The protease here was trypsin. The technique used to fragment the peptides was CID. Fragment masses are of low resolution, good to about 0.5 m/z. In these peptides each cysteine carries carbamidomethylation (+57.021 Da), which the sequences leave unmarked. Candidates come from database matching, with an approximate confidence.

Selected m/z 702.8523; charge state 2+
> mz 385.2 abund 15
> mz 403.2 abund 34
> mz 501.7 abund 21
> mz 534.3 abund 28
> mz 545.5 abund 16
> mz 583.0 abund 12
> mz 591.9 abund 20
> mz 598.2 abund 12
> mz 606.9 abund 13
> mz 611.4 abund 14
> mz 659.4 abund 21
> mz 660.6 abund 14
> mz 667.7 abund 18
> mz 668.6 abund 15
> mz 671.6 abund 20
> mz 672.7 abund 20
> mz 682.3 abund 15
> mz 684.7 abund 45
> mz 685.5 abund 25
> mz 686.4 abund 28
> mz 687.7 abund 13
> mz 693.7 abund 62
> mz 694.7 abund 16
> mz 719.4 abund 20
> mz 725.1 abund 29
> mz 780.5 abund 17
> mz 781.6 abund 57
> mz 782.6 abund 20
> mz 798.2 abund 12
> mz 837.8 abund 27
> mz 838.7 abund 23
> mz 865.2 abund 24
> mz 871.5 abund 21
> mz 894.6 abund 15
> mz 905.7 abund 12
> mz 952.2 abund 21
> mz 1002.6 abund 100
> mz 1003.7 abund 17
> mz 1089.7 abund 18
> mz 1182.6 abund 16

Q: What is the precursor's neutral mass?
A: 1403.690 Da, the result of (m/z minus 1.00728) times 2.

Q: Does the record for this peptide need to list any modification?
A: None.

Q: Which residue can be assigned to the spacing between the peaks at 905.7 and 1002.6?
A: Subtraction gives 96.9, which matches the residue mass of proline (P) (97.1).

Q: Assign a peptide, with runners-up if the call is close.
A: SPMSPWGKPTLGF
Confidence: 0.99

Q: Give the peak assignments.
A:
b4-18 385.2
b4 403.2
y5 534.3
y10^2 545.5
y12^2 659.4
b6 686.4
precursor-18^2 693.7
y7 719.4
b8 871.5
y8 905.7
y9 1002.6
y9 iso1 1003.7
y10 1089.7
b11 1182.6